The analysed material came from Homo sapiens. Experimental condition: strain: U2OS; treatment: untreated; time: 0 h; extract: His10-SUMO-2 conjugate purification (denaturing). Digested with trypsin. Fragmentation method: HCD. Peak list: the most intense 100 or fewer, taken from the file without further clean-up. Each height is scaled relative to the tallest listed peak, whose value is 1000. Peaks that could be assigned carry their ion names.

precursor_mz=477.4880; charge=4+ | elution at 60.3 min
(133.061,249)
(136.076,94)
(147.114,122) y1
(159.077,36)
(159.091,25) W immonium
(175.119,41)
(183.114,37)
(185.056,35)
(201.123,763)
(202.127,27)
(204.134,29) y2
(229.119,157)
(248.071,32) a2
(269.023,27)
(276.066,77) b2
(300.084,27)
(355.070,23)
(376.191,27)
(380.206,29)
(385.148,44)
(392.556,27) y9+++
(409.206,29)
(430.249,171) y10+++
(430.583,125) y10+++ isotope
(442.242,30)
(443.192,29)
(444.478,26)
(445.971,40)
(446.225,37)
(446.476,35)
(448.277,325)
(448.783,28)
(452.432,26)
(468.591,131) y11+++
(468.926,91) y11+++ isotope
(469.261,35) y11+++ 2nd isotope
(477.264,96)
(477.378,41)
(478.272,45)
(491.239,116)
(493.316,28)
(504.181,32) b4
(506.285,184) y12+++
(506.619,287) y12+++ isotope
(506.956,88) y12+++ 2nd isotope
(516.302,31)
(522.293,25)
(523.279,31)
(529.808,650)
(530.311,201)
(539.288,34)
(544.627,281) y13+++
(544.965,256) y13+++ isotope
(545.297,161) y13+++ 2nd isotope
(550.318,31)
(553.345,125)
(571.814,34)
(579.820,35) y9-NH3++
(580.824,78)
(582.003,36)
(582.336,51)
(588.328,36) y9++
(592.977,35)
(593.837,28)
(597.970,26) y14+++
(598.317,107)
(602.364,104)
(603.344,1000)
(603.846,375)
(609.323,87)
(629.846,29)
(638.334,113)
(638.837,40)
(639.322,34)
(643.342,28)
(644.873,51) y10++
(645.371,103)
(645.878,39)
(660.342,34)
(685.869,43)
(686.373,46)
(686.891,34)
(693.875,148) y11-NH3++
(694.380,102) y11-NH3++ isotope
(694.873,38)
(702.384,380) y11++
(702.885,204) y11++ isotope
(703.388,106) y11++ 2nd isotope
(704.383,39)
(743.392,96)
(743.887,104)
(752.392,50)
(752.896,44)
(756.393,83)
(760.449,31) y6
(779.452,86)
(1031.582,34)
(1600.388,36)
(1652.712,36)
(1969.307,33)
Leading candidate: DC(cam)DLDIVC(cam)RRITWGK (firm)
PTMs: carbamidomethylation on C2 and carbamidomethylation on C8
Precursor mass error: +2.1 ppm
Share of listed intensity explained: 32%
Bonds covered: 9 of 14
Taxon: Homo sapiens
Neutral mass: 1905.923 Da
Stretches of unproven order: V7-R9, R10-W13